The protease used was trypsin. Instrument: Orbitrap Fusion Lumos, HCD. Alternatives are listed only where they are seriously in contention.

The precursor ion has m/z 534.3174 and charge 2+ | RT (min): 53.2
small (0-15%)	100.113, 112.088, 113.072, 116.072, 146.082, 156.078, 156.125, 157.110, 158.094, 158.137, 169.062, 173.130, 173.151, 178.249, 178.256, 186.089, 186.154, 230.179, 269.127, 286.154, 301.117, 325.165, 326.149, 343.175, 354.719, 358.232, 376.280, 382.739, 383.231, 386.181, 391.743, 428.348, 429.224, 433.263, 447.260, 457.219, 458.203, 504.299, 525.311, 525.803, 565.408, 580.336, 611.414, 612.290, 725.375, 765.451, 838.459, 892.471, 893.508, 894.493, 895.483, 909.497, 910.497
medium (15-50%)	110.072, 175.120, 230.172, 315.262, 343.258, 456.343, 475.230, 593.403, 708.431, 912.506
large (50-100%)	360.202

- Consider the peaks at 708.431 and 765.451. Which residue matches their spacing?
  The step is 57.020; glycine (G) has residue mass 57.021 and matches it.

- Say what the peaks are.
  - 110.072: immonium H
- 112.088: immonium R-NH3
- 157.110: y1-H2O
- 158.094: y1-NH3
- 175.120: y1
- 186.089: int GQ
- 230.172: cleaved tag
- 286.154: y2-NH3
- 301.117: int N[+0.9840]GQ
- 315.262: a1
- 343.175: y3-NH3
- 343.258: b1
- 354.719: b4²⁺
- 360.202: y3
- 383.231: b5²⁺
- 428.348: a2
- 447.260: b6²⁺
- 456.343: b2
- 457.219: y4-H2O
- 458.203: y4-NH3
- 475.230: y4
- 525.311: parent-H2O²⁺
- 525.803: parent-NH3²⁺
- 565.408: a3
- 593.403: b3
- 612.290: y5
- 708.431: b4
- 725.375: y6
- 765.451: b5
- 893.508: b6

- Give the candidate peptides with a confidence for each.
  [+229.1629]-LLHN[+0.9840]GQR
Match probability: 0.99
Other candidates: none